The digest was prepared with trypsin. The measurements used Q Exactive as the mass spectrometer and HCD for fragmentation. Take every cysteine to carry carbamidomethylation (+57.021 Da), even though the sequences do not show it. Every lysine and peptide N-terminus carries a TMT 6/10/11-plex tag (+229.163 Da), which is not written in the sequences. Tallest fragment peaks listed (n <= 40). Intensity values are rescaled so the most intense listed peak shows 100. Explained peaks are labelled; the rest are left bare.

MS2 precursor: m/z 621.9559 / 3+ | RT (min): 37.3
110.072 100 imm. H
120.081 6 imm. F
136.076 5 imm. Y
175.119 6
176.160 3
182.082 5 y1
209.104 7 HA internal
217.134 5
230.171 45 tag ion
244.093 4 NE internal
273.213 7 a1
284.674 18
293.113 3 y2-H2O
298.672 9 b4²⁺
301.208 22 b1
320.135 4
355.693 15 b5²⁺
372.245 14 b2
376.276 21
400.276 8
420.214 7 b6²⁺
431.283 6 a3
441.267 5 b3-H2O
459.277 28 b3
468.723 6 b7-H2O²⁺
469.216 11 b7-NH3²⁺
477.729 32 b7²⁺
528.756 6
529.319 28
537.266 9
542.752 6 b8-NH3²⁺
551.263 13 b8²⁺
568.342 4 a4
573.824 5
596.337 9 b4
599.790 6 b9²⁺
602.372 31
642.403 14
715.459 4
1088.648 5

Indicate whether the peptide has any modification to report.
Nope.

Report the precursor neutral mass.
1862.846 Da, the result of (m/z minus 1.00728) times 3.

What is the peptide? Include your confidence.
AASHNEDFPFHAEY
Conf.: 0.99

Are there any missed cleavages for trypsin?
Missed cleavages: none.

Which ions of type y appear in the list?
y1.